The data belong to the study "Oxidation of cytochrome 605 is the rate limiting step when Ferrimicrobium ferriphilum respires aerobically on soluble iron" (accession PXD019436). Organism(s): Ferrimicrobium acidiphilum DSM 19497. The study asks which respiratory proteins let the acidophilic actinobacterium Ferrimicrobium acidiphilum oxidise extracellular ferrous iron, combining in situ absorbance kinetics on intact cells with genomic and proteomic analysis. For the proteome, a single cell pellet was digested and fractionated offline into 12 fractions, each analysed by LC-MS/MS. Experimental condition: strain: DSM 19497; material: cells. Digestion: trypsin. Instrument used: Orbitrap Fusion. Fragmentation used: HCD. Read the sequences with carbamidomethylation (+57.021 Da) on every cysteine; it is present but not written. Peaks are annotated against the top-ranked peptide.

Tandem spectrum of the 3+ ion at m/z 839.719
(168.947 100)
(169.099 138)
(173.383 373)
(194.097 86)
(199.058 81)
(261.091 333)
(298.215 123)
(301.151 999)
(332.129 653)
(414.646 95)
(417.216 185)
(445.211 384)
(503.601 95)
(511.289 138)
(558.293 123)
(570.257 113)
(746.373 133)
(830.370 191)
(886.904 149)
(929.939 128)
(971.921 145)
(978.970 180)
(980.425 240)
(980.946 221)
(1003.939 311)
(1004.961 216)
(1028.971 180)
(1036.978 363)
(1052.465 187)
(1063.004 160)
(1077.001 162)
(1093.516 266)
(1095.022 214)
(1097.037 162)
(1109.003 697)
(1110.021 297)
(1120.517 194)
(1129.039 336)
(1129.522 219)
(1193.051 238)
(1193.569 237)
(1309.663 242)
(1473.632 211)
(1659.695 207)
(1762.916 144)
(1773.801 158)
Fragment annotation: PA internal 169.099, b2 261.091, AII internal 298.215, y3 301.151, b3 332.129, a4 417.216, b4 445.211, y5 511.289, b5 558.293, y17-NH3 2+ 971.921, y17 2+ 980.425, b17 2+ 1003.939, y18 2+ 1036.978, b18 2+ 1052.465, y19 2+ 1093.516, y20-CH4SO 2+ 1097.037, b19 2+ 1109.003, y20-NH3 2+ 1120.517, y20 2+ 1129.039, b21 2+ 1193.051, y21 2+ 1193.569, y16 1773.801
Call: MEAIIWDEGM[Oxidation]GDKFHTEPIPAN
Probability: 0.75
Other contenders: MEAIIW[Oxidation]DEGMGDKFHTEPIPAN (confidence 0.15); other (confidence 0.10)
Source protein: Elongation factor G (fusA2, A0A0D8FXL9); Residues: 183-204